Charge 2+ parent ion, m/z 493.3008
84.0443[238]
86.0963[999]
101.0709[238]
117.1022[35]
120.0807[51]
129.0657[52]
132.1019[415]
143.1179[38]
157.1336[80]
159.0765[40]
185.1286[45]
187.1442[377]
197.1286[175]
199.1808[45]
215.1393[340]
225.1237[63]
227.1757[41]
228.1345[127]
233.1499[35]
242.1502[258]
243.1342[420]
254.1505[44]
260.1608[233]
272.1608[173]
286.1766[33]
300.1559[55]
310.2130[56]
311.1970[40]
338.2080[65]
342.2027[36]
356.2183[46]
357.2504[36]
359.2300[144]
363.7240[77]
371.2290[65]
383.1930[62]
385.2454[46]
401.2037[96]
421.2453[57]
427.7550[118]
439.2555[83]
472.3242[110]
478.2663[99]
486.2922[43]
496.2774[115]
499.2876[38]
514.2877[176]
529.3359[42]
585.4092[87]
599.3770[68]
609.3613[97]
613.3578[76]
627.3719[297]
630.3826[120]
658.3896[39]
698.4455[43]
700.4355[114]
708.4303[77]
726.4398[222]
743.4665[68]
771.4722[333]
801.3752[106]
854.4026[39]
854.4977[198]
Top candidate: ELITGLVQL (0.99)
Mods: none
Molecular formula: C45H80N10O14
Calculated mass: 984.5855 Da
Protein: Neurofibromin (NF1, P21359)
Location: 524-532
Organism: Homo sapiens
Order not shown by the fragments: E1-L2
Ions assigned:
mz,ion
86.10,imm(L/I)
243.13,b2
132.10,y1
215.14,a2
627.37,b6
242.15,y2-H2O
84.04,imm(E-H2O)
101.07,imm(Q)
260.16,y2
726.44,b7
854.50,b8
514.29,b5
272.16,ITG internal
359.23,y3
228.13,VQ internal
630.38,y6
496.28,b5-H2O
609.36,b6-H2O
439.26,b4-H2O
708.43,b7-H2O
613.36,y6-NH3
599.38,a6
743.47,y7
338.21,b3-H2O
371.23,TGLV internal
225.12,b2-H2O
385.25,LITG internal
356.22,b3
199.18,LI-CO internal
254.15,ITG-H2O internal
486.29,a5
698.45,a7
529.34,y5
227.18,LI internal
159.08,TG internal
342.20,y3-NH3

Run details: Organism: Homo sapiens. Digestion protocol: none (no protease). Mass spectrometer Orbitrap Fusion, fragmentation HCD.